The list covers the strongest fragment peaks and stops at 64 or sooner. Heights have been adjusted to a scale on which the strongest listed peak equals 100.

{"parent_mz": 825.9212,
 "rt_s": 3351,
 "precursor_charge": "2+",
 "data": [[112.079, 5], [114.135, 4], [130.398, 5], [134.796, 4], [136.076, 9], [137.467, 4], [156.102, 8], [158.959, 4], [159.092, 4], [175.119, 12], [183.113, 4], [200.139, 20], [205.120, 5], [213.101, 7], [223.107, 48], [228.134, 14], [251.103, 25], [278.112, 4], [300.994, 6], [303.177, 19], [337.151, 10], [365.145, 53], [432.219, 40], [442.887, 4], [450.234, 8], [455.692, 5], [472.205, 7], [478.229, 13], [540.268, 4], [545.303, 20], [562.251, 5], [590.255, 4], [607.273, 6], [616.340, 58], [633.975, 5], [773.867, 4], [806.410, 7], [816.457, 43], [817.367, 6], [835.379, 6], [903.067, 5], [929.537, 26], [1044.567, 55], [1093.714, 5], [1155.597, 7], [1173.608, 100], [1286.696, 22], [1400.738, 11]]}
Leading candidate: SYNIEDLK(lac)AIEQR (confidence 0.90)
Formula: C71H115N19O26
Monoisotopic mass: 1649.8261 Da
Explained intensity: 86%
Backbone bonds with an ion: 11 of 12
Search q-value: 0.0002
Peak labels:
  136.076 imm Y
  175.119 y1
  200.139 int NI-CO
  223.107 a2
  228.134 int NI
  251.103 b2
  278.112 int YN
  303.177 y2
  337.151 a3
  365.145 b3
  432.219 y3
  450.234 a4
  472.205 int NIED
  478.229 b4
  545.303 y4
  607.273 b5
  616.340 y5
  816.457 y6
  817.367 b7-H2O
  835.379 b7
  929.537 y7
  1044.567 y8
  1155.597 y9-H2O
  1173.608 y9
  1286.696 y10
  1400.738 y11

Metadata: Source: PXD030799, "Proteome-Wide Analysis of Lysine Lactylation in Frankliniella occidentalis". Species of origin: Frankliniella sp. BIOUG14947-G11. The digestion used trypsin. Fragmentation by HCD; spectra measured on Q Exactive HF.